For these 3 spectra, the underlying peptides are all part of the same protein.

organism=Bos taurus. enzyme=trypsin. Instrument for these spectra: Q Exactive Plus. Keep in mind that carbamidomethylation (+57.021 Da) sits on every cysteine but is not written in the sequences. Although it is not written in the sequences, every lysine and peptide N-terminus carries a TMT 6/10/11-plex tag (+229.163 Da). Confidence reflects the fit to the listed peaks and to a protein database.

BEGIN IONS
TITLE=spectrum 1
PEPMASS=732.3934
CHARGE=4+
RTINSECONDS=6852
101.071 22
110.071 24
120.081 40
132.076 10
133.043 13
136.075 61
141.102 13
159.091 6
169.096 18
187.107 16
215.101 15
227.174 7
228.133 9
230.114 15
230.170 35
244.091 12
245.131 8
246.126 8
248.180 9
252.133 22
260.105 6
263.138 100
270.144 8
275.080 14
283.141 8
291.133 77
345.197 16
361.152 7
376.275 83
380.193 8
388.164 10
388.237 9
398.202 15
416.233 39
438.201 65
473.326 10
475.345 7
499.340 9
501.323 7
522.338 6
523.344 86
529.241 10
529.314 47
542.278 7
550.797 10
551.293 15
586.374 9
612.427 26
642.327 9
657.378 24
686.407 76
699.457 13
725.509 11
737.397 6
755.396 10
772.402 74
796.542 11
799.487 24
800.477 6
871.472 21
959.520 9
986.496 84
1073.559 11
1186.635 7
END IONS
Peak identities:
- 101.071: immonium Q
- 120.081: immonium F
- 133.043: immonium C(cam)
- 136.075: immonium Y
- 141.102: internal-PA-CO
- 169.096: internal-PA
- 187.107: internal-DV-CO
- 215.101: internal-DV
- 227.174: internal-LL
- 228.133: internal-LN
- 230.114: internal-TQ
- 230.170: cleaved tag
- 244.091: internal-QD
- 245.131: internal-ML
- 252.133: internal-PAT-H2O
- 260.105: internal-QM
- 270.144: internal-PAT
- 275.080: internal-NC
- 345.197: b(1)
- 361.152: internal-TQM
- 376.275: y(1)
- 388.164: internal-LNC
- 388.237: a(2)
- 398.202: internal-PATQ
- 416.233: b(2)
- 501.323: a(3)
- 523.344: y(2)
- 529.241: internal-PATQM
- 529.314: b(3)
- 642.327: internal-PATQML
- 657.378: b(4)
- 686.407: y(3)
- 772.402: b(5)
- 799.487: y(4)
- 871.472: b(6)
- 959.520: y(5)
- 986.496: b(7)
- 1073.559: y(6)
- 1186.635: y(7)
Peptide: DALQDVDPATQMLLLNCLYFK, probability 0.99

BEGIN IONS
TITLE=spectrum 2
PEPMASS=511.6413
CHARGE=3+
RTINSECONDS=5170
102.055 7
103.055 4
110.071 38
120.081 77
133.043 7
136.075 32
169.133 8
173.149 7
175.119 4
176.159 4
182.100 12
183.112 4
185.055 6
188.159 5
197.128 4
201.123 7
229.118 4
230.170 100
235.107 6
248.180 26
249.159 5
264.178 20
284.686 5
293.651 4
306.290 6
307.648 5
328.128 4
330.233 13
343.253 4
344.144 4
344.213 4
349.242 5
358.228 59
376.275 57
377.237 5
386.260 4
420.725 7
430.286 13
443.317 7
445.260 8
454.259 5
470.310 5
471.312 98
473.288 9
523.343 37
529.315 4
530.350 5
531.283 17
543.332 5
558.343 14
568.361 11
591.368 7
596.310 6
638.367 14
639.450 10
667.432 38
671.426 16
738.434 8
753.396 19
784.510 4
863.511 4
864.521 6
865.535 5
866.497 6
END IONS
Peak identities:
- 120.081: immonium F
- 169.133: internal-PV-CO
- 197.128: internal-PV
- 201.123: internal-LD-CO
- 229.118: internal-LD
- 230.170: cleaved tag
- 330.233: a(1)
- 344.144: internal-LDD
- 358.228: b(1)
- 376.275: y(1)
- 443.317: a(2)
- 471.312: b(2)
- 523.343: y(2)
- 568.361: b(3)
- 638.367: y(3)
- 667.432: b(4)
- 753.396: y(4)
Peptide: QLPVLDDFK, probability 0.99

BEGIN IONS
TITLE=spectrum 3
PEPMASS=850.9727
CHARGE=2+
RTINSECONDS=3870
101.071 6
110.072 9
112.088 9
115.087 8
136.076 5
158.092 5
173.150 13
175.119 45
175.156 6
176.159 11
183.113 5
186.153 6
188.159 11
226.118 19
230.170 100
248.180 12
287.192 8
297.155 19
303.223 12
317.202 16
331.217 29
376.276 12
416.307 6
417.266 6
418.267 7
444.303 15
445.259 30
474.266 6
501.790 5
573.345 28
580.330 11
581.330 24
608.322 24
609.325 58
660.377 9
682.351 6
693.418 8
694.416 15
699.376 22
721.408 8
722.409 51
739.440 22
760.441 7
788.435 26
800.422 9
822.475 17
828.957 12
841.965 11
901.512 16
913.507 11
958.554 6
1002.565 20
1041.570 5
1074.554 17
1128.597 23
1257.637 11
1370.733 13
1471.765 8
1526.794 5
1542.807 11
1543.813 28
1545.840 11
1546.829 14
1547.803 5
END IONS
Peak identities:
- 101.071: immonium Q
- 112.088: immonium R-NH3
- 158.092: y(1)-NH3
- 175.119: y(1)
- 230.170: cleaved tag
- 297.155: internal-PQA
- 303.223: a(1)
- 331.217: b(1)
- 416.307: a(2)
- 444.303: b(2)
- 474.266: y(4)
- 573.345: b(3)
- 660.377: b(4)
- 682.351: y(6)-NH3
- 699.376: y(6)
- 760.441: a(5)
- 788.435: b(5)
- 800.422: y(7)
- 841.965: parent-H2O++
- 901.512: b(6)
- 913.507: y(8)
- 1002.565: b(7)
- 1041.570: y(9)
- 1128.597: y(10)
- 1257.637: y(11)
- 1370.733: y(12)
Peptide: TLESQLTPQAVER, probability 0.99

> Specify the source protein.
Serpin family D member 1 (SERPIND1, F6R4P6).

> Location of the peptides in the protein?
QLPVLDDFK (296-304), DALQDVDPATQMLLLNCLYFK (343-363), TLESQLTPQAVER (435-447).

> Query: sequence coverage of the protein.
43 of its 566 residues (8%).